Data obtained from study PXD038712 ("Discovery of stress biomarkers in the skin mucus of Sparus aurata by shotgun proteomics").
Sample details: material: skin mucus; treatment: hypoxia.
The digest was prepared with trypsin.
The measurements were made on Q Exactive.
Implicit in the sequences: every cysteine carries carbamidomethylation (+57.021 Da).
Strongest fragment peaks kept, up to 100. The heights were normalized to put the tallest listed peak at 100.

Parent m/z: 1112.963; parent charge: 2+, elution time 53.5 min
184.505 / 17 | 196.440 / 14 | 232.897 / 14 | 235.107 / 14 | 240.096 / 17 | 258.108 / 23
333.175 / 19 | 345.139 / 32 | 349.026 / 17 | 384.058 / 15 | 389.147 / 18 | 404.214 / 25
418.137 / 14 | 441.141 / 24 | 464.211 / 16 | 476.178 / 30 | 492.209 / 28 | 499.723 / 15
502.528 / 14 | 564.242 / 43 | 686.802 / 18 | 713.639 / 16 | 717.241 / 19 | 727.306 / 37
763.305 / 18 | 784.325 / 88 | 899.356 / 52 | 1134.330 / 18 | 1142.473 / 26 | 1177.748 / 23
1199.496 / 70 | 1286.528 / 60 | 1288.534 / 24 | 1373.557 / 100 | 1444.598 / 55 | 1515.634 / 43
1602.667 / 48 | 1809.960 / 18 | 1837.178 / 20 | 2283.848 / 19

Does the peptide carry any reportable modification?
The answer is no.

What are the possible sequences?
FSQEMSAASSGGSVDGYCAGEK
Est. probability: 99%

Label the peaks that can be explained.
- b2, 235.107
- int QE-H2O, 240.096
- int QE, 258.108
- y3, 333.175
- int SQE, 345.139
- int QEM, 389.147
- y4, 404.214
- int CAGE, 418.137
- a4, 464.211
- int SQEM, 476.178
- b4, 492.209
- y5, 564.242
- y6, 727.306
- b7-H2O, 763.305
- y7, 784.325
- y8, 899.356
- y11, 1142.473
- y12, 1199.496
- y13, 1286.528
- y14, 1373.557
- y15, 1444.598
- y16, 1515.634
- y17, 1602.667

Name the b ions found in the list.
b2 and b4.

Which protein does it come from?
Pyridoxal-dependent decarboxylase domain-containing protein 1 (PDXDC1, A0A671V460), residues 390 to 411.

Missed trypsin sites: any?
The peptide contains none.

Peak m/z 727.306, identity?
The peak at m/z 727.306 is y6: the last 6 residues (YCAGEK), charge 1+.